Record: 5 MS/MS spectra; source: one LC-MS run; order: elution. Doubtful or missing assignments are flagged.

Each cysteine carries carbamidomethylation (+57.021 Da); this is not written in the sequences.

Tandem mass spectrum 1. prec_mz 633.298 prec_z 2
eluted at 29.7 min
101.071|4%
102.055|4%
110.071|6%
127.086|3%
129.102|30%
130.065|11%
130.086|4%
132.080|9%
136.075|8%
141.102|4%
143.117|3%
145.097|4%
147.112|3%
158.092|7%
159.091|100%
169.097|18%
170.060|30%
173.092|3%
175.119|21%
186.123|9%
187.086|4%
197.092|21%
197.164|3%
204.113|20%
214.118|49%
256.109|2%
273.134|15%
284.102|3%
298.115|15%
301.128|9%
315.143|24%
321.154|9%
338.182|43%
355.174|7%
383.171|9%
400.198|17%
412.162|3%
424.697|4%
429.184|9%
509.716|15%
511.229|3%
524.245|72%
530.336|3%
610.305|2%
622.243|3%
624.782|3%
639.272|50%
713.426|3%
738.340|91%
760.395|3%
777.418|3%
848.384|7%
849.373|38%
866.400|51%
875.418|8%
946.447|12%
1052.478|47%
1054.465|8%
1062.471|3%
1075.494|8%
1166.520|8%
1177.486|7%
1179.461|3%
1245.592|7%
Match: VNWQVDGEYR
Probability: 0.99
Also possible: none close
Assigned peaks:
ion	m/z
immonium Q	101.071
immonium E	102.055
immonium Y	136.075
y1-NH3	158.092
immonium W	159.091
y1	175.119
a2	186.123
b2-NH3	197.092
b2	214.118
int. NW-CO	273.134
int. NW	301.128
int. WQ	315.143
y2-NH3	321.154
y2	338.182
b3-NH3	383.171
b3	400.198
y7-H2O^2+	424.697
int. NWQ	429.184
b4-NH3	511.229
y4	524.245
y5-NH3	622.243
p-NH3^2+	624.782
y5	639.272
y6	738.340
y7-H2O	848.384
y7-NH3	849.373
y7	866.400
y8	1052.478
y9	1166.520

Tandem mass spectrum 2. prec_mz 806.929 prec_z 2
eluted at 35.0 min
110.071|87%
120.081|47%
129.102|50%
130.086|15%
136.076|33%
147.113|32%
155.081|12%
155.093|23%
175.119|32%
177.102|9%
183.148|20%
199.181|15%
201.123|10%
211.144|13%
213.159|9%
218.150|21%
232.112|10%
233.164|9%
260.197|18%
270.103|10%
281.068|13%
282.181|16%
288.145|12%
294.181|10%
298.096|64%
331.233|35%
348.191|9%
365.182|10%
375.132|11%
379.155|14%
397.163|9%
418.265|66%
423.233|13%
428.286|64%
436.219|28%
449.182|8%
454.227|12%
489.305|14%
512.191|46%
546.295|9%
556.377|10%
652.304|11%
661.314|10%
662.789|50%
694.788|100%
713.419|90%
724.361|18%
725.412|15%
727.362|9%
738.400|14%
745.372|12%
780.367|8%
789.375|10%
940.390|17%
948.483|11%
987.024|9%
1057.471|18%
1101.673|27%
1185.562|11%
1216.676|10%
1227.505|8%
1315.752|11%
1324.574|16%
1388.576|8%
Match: HCVDPTSFLKPIAK
Probability: 0.99
Also possible: none close
Assigned peaks:
ion	m/z
immonium H	110.071
immonium F	120.081
y1-H2O	129.102
y1-NH3	130.086
y1	147.113
y2-NH3	201.123
y2	218.150
a2	270.103
int. PIA	282.181
b2	298.096
y3	331.233
int. SFL	348.191
int. CVD	375.132
b3-H2O	379.155
b3	397.163
y4	428.286
b4	512.191
int. PTSFL	546.295
y5	556.377
y13^2+	738.400
b9	1057.471
y10	1101.673
b10	1185.562
y11	1216.676
y12	1315.752

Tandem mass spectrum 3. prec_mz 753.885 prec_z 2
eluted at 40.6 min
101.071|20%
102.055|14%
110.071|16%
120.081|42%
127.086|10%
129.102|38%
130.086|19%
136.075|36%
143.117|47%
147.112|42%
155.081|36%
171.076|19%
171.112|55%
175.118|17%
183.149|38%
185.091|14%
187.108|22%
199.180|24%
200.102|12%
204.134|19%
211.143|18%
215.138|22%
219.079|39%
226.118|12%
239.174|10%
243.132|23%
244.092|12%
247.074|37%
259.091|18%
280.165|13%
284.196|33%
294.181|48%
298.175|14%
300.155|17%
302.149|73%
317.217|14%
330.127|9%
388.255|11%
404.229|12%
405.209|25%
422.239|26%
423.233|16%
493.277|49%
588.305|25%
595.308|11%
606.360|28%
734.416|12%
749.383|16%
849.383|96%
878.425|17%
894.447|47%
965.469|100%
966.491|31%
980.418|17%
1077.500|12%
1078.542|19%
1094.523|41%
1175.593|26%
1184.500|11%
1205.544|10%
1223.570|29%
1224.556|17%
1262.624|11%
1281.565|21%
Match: LGLEEACQLAQFK
Probability: 0.99
Also possible: none close
Assigned peaks:
ion	m/z
immonium Q	101.071
immonium E	102.055
immonium F	120.081
y1-H2O	129.102
y1-NH3	130.086
a2	143.117
y1	147.112
b2	171.112
b3	284.196
y2	294.181
int. GLE	300.155
int. EEA	330.127
y3-H2O	404.229
y3-NH3	405.209
y3	422.239
y4	493.277
b6-H2O	595.308
y5	606.360
y6	734.416
y7	894.447
y9-NH3	1077.500
y9	1094.523
y10	1223.570

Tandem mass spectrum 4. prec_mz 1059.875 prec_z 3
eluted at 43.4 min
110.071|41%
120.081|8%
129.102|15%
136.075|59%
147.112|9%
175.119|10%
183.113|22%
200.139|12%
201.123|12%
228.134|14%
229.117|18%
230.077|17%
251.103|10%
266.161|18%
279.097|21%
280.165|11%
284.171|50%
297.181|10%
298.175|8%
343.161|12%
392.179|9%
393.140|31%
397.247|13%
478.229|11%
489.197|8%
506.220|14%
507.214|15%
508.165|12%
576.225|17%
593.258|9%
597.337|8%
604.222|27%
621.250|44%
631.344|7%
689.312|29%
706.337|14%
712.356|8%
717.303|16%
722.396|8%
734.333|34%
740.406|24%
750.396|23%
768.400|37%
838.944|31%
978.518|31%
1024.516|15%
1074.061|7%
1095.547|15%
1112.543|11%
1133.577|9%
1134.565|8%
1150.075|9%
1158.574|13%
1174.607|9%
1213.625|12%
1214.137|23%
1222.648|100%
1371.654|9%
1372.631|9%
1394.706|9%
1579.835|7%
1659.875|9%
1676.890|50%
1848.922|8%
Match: LDYN[+0.9840]NIPTVVFSHPPIGTVGLTEDEAIHK
Probability: 0.50
Also possible: LDYNN[+0.9840]IPTVVFSHPPIGTVGLTEDEAIHK (confidence 0.45)
These differ only in where the modification sits.
Assigned peaks for the leading candidate:
ion	m/z
immonium H	110.071
immonium F	120.081
y1-H2O	129.102
immonium Y	136.075
y1	147.112
int. NI-CO	200.139
a2	201.123
int. NI	228.134
b2	229.117
int. N[+0.9840]N	230.077
int. DY-CO	251.103
y2-H2O	266.161
int. DY	279.097
int. PTV-H2O	280.165
y2	284.171
int. PTV	298.175
int. N[+0.9840]NI	343.161
b3	392.179
int. YN[+0.9840]N	393.140
int. PTVV	397.247
b4-H2O	489.197
int. YN[+0.9840]NI	506.220
b4	507.214
int. DYN[+0.9840]N	508.165
a5	593.258
y5	597.337
b5-NH3	604.222
b5	621.250
int. PTVVFS	631.344
a6	706.337
y6	712.356
b6-NH3	717.303
b6	734.333
y16^2+	838.944
y19^2+	1024.516
y20^2+	1074.061
y10-NH3	1095.547
y10	1112.543
y23-H2O^2+	1213.625
y23-NH3^2+	1214.137
y23^2+	1222.648
y15	1579.835
y16-NH3	1659.875
y16	1676.890
b17-NH3	1848.922

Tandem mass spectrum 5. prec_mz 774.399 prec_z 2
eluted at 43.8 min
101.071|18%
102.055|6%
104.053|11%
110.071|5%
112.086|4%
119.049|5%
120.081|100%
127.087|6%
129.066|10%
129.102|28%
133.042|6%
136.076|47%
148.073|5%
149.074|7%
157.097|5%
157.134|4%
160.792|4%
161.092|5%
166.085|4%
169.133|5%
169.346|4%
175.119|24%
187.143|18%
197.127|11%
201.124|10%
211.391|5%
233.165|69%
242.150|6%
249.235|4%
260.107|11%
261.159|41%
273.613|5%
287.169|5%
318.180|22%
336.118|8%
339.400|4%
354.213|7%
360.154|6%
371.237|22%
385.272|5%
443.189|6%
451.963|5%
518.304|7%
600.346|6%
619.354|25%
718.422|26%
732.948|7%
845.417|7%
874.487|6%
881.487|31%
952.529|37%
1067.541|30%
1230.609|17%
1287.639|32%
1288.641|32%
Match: LFGYDAYVTFPVR
Probability: 0.99
Also possible: none close
Assigned peaks:
ion	m/z
immonium R-NH3	112.086
immonium F	120.081
immonium Y	136.076
int. PV-CO	169.133
y1	175.119
int. PV	197.127
int. VT	201.124
a2	233.165
b2	261.159
b3	318.180
int. GYD	336.118
y3-NH3	354.213
y3	371.237
y4	518.304
y5	619.354
y6	718.422
y7	881.487
y8	952.529
y9	1067.541
y10	1230.609
y11	1287.639
y11 iso1	1288.641

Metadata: The material is from Homo sapiens. Conditions of this sample: run type: fraction series; strain: HCCLM3; material: cells; health: hepatocellular carcinoma; method: Q Exactive, data-dependent LC-MS/MS. Fragmentation method: HCD.